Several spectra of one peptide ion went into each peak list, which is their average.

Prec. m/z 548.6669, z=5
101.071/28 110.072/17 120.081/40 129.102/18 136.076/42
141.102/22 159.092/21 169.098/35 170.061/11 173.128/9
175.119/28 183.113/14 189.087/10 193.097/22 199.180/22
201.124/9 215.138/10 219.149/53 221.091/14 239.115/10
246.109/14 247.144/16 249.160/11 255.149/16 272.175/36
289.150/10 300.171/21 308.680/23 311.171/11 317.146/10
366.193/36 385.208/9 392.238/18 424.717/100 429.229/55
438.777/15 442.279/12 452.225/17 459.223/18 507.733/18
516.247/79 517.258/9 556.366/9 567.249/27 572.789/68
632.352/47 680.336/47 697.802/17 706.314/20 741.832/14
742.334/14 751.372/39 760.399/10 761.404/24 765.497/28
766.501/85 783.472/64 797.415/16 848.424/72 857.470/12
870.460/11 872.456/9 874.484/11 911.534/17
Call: WLLYSEHHC[Carbamidomethyl]GQAIINADDEVGRR
ID confidence: 0.90
Not ruled out: nothing close
Mods: carbamidomethylation on C9 | Explained intensity: 30% | Protein's organism: Escherichia coli | Residues the ladder does not order: W1-L2, L3-Q11, A16-D17, E19-R22
Identified fragments: 101.071 = immonium Q, 110.072 = immonium H, 136.076 = immonium Y, 159.092 = immonium W, 175.119 = y1, 272.175 = a2, 300.171 = b2, 308.680 = y5²⁺, 366.193 = y6²⁺, 459.223 = y8²⁺, 507.733 = y9-NH3²⁺, 516.247 = y9²⁺, 572.789 = y10²⁺, 697.802 = b11-NH3²⁺, 706.314 = b11²⁺, 741.832 = b12²⁺, 742.334 = b12²⁺ 13C

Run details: The origin of the sample is Escherichia coli. Acquired with HCD fragmentation.